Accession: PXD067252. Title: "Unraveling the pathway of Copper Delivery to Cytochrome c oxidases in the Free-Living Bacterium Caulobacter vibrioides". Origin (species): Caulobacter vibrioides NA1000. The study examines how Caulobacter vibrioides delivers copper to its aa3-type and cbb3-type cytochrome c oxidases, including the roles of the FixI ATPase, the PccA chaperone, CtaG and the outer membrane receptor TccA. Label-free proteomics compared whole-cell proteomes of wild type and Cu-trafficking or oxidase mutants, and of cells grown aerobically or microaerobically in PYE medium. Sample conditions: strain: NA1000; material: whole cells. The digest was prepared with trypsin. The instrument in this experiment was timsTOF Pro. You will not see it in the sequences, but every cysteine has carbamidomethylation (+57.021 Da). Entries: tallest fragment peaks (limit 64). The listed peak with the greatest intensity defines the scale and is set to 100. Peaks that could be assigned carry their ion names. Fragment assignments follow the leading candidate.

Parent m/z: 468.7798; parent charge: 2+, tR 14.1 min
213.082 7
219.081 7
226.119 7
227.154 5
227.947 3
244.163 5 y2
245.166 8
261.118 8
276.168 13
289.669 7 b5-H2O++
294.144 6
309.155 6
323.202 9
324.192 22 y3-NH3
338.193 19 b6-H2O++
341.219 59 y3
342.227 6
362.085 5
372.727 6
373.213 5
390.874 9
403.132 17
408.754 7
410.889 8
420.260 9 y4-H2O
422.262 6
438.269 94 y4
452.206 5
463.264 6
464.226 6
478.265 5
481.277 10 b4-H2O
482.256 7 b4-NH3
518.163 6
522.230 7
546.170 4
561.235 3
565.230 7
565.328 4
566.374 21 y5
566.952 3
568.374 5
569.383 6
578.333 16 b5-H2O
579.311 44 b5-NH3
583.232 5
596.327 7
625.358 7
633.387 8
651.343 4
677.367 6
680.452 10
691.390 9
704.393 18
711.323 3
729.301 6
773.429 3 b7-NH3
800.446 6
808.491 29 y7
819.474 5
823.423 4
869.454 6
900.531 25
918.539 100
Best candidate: QELKPPPK
Certainty: high
Modifications: none; Elemental formula: C43H73N11O12; Theoretical neutral mass: 935.5440 Da; Precursor error: +1.1 ppm; Explained intensity: 44%; Cleavages seen: 5 of 7; Measured neutral mass: 935.545 Da